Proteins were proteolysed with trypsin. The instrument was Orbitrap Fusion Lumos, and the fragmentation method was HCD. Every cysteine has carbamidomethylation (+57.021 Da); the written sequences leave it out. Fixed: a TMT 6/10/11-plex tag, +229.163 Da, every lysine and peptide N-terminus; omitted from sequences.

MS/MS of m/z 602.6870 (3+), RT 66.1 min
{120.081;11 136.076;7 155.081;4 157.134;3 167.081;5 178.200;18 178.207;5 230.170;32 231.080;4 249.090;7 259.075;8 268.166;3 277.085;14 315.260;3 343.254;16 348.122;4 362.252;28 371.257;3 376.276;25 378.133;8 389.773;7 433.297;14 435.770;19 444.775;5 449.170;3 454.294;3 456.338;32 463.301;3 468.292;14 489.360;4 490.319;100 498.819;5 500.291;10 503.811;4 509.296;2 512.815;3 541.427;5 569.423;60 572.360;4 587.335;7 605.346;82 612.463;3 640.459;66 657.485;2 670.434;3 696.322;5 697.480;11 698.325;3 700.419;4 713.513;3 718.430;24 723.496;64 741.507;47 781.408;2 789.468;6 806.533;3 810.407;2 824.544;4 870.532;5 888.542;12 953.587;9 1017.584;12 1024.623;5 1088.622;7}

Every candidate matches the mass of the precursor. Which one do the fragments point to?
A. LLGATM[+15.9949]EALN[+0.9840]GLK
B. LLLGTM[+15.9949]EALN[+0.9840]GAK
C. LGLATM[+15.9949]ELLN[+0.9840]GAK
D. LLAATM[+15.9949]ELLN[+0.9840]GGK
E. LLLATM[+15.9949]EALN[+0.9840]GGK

E; LLLATM[+15.9949]EALN[+0.9840]GGK.

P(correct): 99%
Identified fragments: 376.28 is y1; 433.30 is y2; 490.32 is y3; 605.35 is y4; 718.43 is y5; 789.47 is y6; 343.25 is b1; 456.34 is b2; 569.42 is b3; 640.46 is b4; 741.51 is b5; 888.54 is b6; 1017.58 is b7; 1088.62 is b8; 587.34 is y4-18; 723.50 is b5-18; 824.54 is b6-64; 870.53 is b6-18; 953.59 is b7-64; 1024.62 is b8-64; 315.26 is a1; 541.43 is a3; 612.46 is a4; 713.51 is a5; 231.08 is int TM[+15.9949]-18; 249.09 is int TM[+15.9949]; 259.08 is int M[+15.9949]E-18; 277.09 is int M[+15.9949]E; 348.12 is int M[+15.9949]EA; 378.13 is int TM[+15.9949]E; 449.17 is int ATM[+15.9949]E; 230.17 is cleaved tag